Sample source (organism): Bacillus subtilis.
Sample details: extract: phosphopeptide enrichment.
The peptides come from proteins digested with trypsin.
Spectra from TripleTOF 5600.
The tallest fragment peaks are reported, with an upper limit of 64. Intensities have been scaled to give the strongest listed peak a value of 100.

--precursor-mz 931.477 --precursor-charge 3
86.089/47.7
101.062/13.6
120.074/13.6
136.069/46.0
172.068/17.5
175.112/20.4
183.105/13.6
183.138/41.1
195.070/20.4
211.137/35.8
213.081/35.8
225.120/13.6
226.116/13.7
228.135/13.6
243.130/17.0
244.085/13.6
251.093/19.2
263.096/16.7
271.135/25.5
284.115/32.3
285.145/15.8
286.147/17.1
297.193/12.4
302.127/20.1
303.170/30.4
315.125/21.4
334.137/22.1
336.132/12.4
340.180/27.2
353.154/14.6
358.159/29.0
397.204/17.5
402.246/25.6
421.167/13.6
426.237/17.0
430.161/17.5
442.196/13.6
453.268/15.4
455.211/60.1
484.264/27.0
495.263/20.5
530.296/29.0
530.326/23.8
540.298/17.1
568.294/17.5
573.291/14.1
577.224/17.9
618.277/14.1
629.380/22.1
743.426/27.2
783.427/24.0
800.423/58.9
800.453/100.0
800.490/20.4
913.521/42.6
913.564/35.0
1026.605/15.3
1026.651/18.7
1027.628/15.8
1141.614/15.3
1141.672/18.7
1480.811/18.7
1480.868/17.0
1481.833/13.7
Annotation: y3 (402.246), y4 (530.296), y5 (629.380), y6 (743.426), y7 (800.423), y8 (913.521), y9 (1026.605), y10 (1141.614), y13 (1480.811), b6 (573.291), y2-NH3 (286.147), b4-H2O (397.204)
Assignment: ETALSAFDAQDYPLEDLIGNVQVQR [0.90]
Formula: C122H190N32O43 | Theoretical neutral mass: 2791.3665 Da | Matched intensity: 20% | Cleavages seen: 10 of 24 | Protein match: Surfactin synthase subunit 1 (srfAA, P27206) | Location: 2400-2424 | Species: Bacillus subtilis | Precursor neutral mass: 2791.409 Da | Stretches of unproven order: E1-A6, F7-Y12, P13-E15, V23-R25